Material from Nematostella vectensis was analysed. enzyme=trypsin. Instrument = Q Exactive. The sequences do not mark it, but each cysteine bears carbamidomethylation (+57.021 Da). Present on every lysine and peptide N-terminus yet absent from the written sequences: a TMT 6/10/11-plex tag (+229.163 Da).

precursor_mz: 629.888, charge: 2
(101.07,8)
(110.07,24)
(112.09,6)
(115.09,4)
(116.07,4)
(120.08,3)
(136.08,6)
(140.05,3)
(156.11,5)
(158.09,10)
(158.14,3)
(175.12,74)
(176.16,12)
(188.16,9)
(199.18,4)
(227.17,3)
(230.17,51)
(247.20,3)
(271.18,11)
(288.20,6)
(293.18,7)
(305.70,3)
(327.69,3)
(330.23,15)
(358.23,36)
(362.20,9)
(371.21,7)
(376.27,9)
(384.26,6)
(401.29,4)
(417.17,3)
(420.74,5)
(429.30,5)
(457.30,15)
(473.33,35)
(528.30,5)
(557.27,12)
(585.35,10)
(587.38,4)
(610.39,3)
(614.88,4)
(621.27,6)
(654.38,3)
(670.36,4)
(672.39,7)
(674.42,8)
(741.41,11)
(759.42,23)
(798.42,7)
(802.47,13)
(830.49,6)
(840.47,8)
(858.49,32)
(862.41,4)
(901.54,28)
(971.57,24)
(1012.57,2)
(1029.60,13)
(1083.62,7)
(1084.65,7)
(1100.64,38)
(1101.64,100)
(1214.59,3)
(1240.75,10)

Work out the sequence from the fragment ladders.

A neutral mass of 1257.761 Da follows from the precursor at m/z 629.888 with charge 2+.

For the y series, read from the C-terminus and start from water plus a proton (19.018):
y1 175.12: +156.10 = R
y2 288.20: +113.08 = L/I
y3 401.29: +113.09 = L/I
y(n) 587.38: +186.09 = perhaps W, or S + V (order unknown)
y(n) 674.42: +87.04 = S
y(n) 802.47: +128.05 = Q
y(n) 901.54: +99.07 = V
Final y -> MH+: 357.23 = Q with the terminal +229.16

In the b series, reading runs from the N-terminus and begins at a proton (1.007):
b1 358.23: +357.22 = Q with the terminal +229.16
b2 457.30: +99.07 = V
b3 585.35: +128.05 = Q
b4 672.39: +87.04 = S
b5 759.42: +87.03 = S
b6 858.49: +99.07 = V
b7 971.57: +113.08 = L/I
b8 1084.65: +113.08 = L/I
Delta mass, final b ion to full peptide (MH+ minus water): 156.11 = R

Result: QVQSSVLLR, 1257.761 Da (calculated). Caveat: nothing in these steps tells L from I.

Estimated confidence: 0.99
What each peak is:
* 175.12 = y1+
* 230.17 = intact tag
* 358.23 = b1+
* 858.49 = b6+
* 901.54 = y8+
* 971.57 = b7+
* 759.42 = b5+
* 457.30 = b2+
* 330.23 = a1+
* 802.47 = y7+
* 271.18 = y2-NH3+
* 741.41 = b5-H2O+
* 585.35 = b3+
* 158.09 = y1-NH3+
* 840.47 = b6-H2O+
* 101.07 = Imm-Q
* 674.42 = y6+
* 1084.65 = b8+
* 672.39 = b4+
* 288.20 = y2+
* 830.49 = a6+
* 112.09 = Imm-R-NH3
* 384.26 = y3-NH3+
* 429.30 = a2+
* 199.18 = int. LL-CO
* 401.29 = y3+
* 587.38 = y5+
* 227.17 = int. LL
* 654.38 = b4-H2O+